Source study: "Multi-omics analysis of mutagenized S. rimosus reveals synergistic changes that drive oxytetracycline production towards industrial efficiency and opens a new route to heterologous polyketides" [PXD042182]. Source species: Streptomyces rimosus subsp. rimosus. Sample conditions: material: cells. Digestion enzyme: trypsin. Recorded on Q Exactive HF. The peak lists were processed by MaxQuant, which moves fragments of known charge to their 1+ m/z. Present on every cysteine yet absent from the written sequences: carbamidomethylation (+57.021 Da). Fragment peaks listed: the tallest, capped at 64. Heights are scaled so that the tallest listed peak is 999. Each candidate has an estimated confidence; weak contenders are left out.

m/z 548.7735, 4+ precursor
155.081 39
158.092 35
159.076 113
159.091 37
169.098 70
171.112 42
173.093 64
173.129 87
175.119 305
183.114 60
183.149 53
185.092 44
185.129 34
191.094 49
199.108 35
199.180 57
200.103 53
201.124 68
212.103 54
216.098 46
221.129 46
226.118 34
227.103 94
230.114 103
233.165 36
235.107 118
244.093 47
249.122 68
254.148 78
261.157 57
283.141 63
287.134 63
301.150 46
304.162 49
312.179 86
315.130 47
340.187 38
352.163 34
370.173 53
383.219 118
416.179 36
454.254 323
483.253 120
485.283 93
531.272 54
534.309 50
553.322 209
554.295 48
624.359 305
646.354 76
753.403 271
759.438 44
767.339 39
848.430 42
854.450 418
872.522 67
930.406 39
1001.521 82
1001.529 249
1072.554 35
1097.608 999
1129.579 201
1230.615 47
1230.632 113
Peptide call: LSAGATAQDFTGAFTEAVAAHR
Confidence: almost certain, 99%
Other contenders: n/a
PTMs: none
Elemental formula: C95H146N28O32
Precursor error: -0.4 ppm
Cleavages seen: 12 of 21
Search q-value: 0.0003
From protein: Catalase (katE, A0ABY3ZCM1)
Measured neutral mass: 2191.065 Da
Residues the ladder does not order: L1-S2, A3-T11
Ions assigned:
854.450 y8
454.254 y4
175.119 y1
624.359 y6
753.403 y7
553.322 y5
1129.579 y11
483.253 b6-H2O
383.219 y3
159.076 SA internal
230.114 GAT internal
173.129 a2
312.179 y2
1001.521 y9
254.148 b3-H2O
249.122 FT internal
201.124 b2
173.093 AT internal
283.141 TAQ-H2O internal
287.134 SAGA internal
183.114 b2-H2O
212.103 GAT-H2O internal
200.103 AQ internal
554.295 b7-H2O
315.130 AQD internal
244.093 QD internal
221.129 FT-CO internal
301.150 TAQ internal
216.098 SAG internal
171.112 AV internal
155.081 AT-H2O internal
416.179 TAQD internal
1072.554 y10
158.092 y1-NH3